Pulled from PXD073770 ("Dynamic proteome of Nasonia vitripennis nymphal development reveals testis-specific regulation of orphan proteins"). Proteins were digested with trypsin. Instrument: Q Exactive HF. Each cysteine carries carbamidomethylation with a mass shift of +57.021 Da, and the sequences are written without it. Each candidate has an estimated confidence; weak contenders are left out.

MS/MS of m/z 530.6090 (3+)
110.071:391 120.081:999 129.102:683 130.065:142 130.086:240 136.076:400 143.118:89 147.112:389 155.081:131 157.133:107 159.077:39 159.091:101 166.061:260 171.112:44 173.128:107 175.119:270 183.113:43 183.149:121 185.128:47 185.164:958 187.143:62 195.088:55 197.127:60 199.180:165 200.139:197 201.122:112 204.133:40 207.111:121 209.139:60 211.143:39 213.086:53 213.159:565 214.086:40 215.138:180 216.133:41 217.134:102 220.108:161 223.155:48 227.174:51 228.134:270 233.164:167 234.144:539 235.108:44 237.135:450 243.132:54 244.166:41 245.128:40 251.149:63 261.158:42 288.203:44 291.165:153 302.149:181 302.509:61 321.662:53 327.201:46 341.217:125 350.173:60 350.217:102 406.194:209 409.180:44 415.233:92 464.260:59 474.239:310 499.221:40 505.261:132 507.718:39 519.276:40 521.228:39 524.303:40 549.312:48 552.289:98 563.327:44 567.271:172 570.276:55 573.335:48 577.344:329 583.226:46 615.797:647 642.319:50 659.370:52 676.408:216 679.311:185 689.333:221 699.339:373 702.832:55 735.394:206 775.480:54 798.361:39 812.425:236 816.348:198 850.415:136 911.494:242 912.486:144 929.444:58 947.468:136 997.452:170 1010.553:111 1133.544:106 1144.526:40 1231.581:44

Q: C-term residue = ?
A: The residue is lysine (K).

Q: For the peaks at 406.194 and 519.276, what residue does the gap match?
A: Gap 113.082: leucine or isoleucine (L/I), residue mass 113.084.

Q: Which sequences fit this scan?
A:
1. VLFPGFLHCLGDSK (99%)

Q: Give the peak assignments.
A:
- 110.071: H immonium
- 120.081: F immonium
- 129.102: y1-H2O
- 130.086: y1-NH3
- 147.112: y1
- 185.164: a2
- 195.088: y4-NH3++
- 213.159: b2
- 216.133: y2-H2O
- 234.144: y2
- 302.149: int. FPG
- 406.194: y4
- 415.233: int. LFPG
- 519.276: y5
- 552.289: int. PGFLH
- 567.271: y10++
- 615.797: y11++
- 679.311: y6
- 689.333: y12++
- 798.361: y7-H2O
- 929.444: y8
- 1133.544: y10

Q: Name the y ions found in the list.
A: y1, y2, y4, y5, y6, y8, y10, y11 and y12.

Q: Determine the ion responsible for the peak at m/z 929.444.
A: You are looking at y8 at m/z 929.444, which corresponds to the last 8 residues (LHCLGDSK), charge 1+.

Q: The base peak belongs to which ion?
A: The peak at m/z 120.081 is the ion F immonium, which here means the immonium ion of phenylalanine.

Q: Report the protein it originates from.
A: TOG domain-containing protein (A0A7M7QK67), residues 933 to 946 (other genes whose proteins hold it: 1).